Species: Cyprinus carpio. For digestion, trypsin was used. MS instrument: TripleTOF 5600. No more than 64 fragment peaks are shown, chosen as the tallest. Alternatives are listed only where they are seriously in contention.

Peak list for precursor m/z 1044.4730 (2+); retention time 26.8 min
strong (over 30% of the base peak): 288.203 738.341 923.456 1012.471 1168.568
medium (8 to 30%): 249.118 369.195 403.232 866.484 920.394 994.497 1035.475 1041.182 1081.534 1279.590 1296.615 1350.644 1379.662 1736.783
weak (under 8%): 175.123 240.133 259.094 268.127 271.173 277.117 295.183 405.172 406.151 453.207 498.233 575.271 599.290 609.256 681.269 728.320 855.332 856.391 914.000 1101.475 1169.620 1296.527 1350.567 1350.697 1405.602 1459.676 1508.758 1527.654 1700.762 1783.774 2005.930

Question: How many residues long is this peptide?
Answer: Residues: 18.

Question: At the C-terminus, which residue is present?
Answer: Arginine (R)

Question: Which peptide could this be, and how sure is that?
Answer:
1) [-17.0265]-QKFEEM[+15.9949]QSSAGKYGDDLR - near certain, 99%

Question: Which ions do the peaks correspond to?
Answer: y2 +LR = 288.20 | y3 +D = 403.23 | y5 +GD = 575.27 | y6 +Y = 738.34 | y8 +GK = 923.46 | y9 +A = 994.50 | y10 +S = 1081.53 | y11 +S = 1168.57 | y12 +Q = 1296.62 | b2 +[-17.0265]-QK = 240.13 | b7 = 920.39 | y2-NH3 = 271.17 | y12-NH3 = 1279.59 | y13-CH4SO = 1379.66 | b3-H2O = 369.20 | b4-H2O = 498.23 | b6-CH4SO = 728.32 | precursor-CH4SO²⁺ = 1012.47 | precursor-H2O²⁺ = 1035.48 | EE internal = 259.09 | FE internal = 277.12